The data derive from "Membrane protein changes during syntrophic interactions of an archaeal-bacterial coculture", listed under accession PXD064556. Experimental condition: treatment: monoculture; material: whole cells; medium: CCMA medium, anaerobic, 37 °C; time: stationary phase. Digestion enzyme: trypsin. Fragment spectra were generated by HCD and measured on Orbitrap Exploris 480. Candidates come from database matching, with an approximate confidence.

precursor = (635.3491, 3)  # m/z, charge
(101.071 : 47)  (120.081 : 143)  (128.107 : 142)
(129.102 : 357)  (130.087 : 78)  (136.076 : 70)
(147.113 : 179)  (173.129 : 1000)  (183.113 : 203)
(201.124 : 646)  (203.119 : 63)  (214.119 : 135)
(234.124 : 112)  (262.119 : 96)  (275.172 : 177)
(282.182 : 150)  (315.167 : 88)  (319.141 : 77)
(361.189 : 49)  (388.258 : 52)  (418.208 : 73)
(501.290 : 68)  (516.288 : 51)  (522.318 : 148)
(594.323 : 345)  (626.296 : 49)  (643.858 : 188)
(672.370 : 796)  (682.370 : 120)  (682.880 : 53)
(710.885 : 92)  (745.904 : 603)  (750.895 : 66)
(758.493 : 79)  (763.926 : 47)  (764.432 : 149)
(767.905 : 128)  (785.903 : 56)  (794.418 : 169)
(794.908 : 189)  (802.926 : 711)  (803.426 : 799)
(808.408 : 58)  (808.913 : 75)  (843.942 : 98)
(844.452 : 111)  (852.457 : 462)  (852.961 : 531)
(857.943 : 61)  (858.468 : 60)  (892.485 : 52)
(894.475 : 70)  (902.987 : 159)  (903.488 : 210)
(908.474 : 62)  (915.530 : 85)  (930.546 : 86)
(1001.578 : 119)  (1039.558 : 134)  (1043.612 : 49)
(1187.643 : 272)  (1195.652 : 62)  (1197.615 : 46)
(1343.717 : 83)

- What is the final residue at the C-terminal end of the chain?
  K, lysine.

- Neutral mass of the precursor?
  By the relation M = (m/z − 1.00728) × 3, M is 1903.025 Da.

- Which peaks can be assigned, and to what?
  147.113 (y1), 275.172 (y3), 388.258 (y4), 758.493 (y7), 930.546 (y9), 1001.578 (y10), 501.290 (y10^2), 1187.643 (y12), 594.323 (y12^2), 643.858 (y13^2), 672.370 (y14^2), 745.904 (y15^2), 802.926 (y16^2), 852.457 (y17^2), 902.987 (y18^2), 201.124 (b2), 843.942 (b17^2), 129.102 (y1-H2O), 130.087 (y1-NH3), 794.418 (y16-NH3^2), 894.475 (y18-NH3^2), 183.113 (b2-H2O), 282.182 (b3-H2O), 173.129 (a2), 214.119 (internal-VN), 234.124 (internal-NF-CO), 262.119 (internal-NF), 315.167 (internal-TVN), 319.141 (internal-NFG), 361.189 (internal-VNF), 418.208 (internal-VNFG), 120.081 (Imm-F), 803.426 (y16^2 M+1), 852.961 (y17^2 M+1), 903.488 (y18^2 M+1)

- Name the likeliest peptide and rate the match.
  #1 VTVNFGVGEAGDRLTIGAK	99%

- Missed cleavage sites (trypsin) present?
  Cleavage did not occur after R13; the total is 1.

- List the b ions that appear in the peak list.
  b2 and b17.

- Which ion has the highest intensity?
  The peak at m/z 173.129 belongs to a2, i.e. the first 2 residues (VT), charge 1+, minus CO.